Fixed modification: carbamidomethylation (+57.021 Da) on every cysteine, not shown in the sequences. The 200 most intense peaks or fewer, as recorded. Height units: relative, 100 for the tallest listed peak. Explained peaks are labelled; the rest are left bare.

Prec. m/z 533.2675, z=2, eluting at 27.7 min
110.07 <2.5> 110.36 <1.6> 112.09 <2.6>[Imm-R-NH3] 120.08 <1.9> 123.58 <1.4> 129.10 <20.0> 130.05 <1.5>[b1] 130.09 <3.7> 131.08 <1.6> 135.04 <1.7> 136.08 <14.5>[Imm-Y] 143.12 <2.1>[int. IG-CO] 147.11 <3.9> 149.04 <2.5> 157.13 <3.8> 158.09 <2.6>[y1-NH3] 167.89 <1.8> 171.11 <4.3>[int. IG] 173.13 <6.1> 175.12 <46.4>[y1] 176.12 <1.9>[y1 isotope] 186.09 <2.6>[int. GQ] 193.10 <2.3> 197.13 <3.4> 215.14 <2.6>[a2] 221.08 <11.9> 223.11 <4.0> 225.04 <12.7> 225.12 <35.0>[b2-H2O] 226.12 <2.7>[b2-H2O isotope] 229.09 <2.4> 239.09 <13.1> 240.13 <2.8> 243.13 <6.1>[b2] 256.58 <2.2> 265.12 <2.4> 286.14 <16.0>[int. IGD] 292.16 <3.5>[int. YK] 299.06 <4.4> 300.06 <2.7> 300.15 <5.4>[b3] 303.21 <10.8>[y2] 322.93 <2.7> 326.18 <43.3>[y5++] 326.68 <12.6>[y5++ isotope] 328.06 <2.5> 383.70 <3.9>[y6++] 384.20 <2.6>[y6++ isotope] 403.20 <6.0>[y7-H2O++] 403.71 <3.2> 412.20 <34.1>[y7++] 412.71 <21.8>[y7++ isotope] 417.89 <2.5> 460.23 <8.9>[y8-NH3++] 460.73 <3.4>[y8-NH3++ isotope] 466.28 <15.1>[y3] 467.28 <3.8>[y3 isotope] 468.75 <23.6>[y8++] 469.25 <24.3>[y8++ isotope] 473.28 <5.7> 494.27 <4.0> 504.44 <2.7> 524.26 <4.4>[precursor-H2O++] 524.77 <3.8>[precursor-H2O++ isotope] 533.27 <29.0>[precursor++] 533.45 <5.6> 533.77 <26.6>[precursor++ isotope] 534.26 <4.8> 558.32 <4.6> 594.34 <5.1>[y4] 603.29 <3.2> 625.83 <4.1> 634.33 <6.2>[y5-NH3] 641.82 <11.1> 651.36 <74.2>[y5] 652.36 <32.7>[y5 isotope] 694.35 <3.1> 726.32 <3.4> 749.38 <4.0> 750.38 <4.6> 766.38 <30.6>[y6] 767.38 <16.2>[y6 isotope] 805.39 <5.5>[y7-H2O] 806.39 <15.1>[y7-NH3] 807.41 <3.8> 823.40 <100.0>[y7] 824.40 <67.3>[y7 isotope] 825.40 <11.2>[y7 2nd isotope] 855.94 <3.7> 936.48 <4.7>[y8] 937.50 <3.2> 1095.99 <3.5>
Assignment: [Acetyl]-SIGDGQYKR (99%)
Formula: C45H72N14O16 | Monoisotopic mass: 1064.5251 Da | Mass error: -4.3 ppm | Explained intensity: 80% | Backbone bonds with an ion: 8 of 8 | Source protein: Integrin-linked kinase-associated serine/threonine phosphatase 2C (ILKAP, Q9H0C8) | Organism: Homo sapiens

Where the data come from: Sample organism: Homo sapiens. Peptides were generated by digestion with trypsin. Fragmentation by HCD.